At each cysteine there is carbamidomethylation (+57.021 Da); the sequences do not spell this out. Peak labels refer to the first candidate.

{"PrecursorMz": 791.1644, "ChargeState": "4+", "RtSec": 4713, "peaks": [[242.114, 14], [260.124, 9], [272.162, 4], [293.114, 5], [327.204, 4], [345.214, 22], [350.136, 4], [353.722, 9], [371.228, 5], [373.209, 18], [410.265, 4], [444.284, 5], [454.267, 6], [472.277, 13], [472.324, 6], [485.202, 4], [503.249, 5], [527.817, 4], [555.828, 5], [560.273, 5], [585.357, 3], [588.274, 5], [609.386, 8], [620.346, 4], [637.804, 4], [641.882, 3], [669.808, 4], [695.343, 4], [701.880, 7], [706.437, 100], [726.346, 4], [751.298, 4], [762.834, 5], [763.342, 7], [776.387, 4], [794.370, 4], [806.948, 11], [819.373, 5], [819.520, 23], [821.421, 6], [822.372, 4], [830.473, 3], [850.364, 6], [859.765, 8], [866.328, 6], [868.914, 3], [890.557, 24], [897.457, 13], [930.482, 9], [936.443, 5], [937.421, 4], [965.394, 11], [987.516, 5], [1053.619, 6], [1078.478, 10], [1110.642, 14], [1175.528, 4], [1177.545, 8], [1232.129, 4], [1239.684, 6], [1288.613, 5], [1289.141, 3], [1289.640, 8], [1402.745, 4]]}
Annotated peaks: 472.324 = y4, 609.386 = y5, 706.437 = y6, 353.722 = y6(2+), 819.520 = y7, 410.265 = y7(2+), 890.557 = y8, 1053.619 = y9, 1110.642 = y10, 555.828 = y10(2+), 1239.684 = y11, 620.346 = y11(2+), 1402.745 = y12, 701.880 = y12(2+), 806.948 = y14(2+), 821.421 = y23(3+), 1289.141 = y24(2+), 859.765 = y24(3+), 930.482 = y26(3+), 260.124 = b3, 373.209 = b4, 472.277 = b5, 585.357 = b6, 242.114 = b3-H2O, 454.267 = b5-H2O, 345.214 = a4, 444.284 = a5, 272.162 = internal TGI, 293.114 = internal YE, 350.136 = internal YEG, 371.228 = internal TGIV, 503.249 = internal PIYE, 560.273 = internal PIYEG, 1289.640 = y24(2+) 13C
Top candidate: TTGIVLDSGDGVT(-h2o)HDVPIYEGYALPHAILR, probability 25%; else TTGIVLDS(-h2o)GDGVTHDVPIYEGYALPHAILR, probability 20%; else TTGIVLDSGD(-h2o)GVTHDVPIYEGYALPHAILR, probability 15%; else TTGIVLD(-h2o)SGDGVTHDVPIYEGYALPHAILR, probability 15%; else anything else, probability 25%
Same sequence; the site is what is uncertain.
Neutral mass: 3160.628 Da

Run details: Origin (species): Adineta vaga. Sample details: material: whole animal soluble protein extract. Peptides were generated by digestion with trypsin. Instrument = timsTOF Pro.